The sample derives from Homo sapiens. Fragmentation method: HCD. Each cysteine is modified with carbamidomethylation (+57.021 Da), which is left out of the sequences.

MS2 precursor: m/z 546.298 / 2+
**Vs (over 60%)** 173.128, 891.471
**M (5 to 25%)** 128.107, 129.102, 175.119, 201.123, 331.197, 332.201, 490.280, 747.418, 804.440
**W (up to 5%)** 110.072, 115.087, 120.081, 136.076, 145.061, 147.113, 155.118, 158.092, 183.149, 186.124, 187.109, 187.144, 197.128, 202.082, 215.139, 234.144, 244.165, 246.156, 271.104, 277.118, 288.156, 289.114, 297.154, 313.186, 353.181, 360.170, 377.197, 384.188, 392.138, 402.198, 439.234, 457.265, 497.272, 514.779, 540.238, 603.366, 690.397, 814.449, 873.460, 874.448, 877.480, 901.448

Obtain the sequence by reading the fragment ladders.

Since the precursor at m/z 546.298 has charge 2+, its neutral mass is 1090.581 Da.

With water plus a proton (19.018) as the starting point, the y ladder from the C-terminus reads:
y1 175.119: +156.101 = R
y2 246.156: +71.037 = A
y3 377.197: +131.041 = M
y4 490.280: +113.083 = L/I
y5 603.366: +113.086 = L/I
y6 690.397: +87.031 = S
y7 747.418: +57.021 = G
y8 804.440: +57.022 = G
y9 891.471: +87.031 = S
From the last y ion to the whole peptide (MH+): 200.12 = possibly L/I + S, or T + V

b ladder (N-terminus first), start = proton (1.007):
b2 201.123: +200.116 = possibly L/I + S, or T + V
b3 288.156: +87.033 = S
b? 402.198: +114.042 = perhaps N, or G + G

Result: <gap 200.116>SGGSLLMAR, incomplete where a mass is shown. L is written for L/I.

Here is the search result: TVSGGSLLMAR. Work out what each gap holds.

TV accounts for the 200.116 gap (calc. 200.116).
The whole peptide comes to 1090.580 Da, against 1090.581 measured.

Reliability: 0.99
Marked peaks: 145.061 = int(SG), 158.092 = y1-NH3, 173.128 = a2, 175.119 = y1, 187.109 = int(VS), 201.123 = b2, 202.082 = int(SGG), 246.156 = y2, 288.156 = b3, 289.114 = int(SGGS), 360.170 = y3-NH3, 377.197 = y3, 384.188 = b5-H2O, 402.198 = b5, 490.280 = y4, 603.366 = y5, 690.397 = y6, 747.418 = y7, 804.440 = y8, 873.460 = y9-H2O, 874.448 = y9-NH3, 891.471 = y9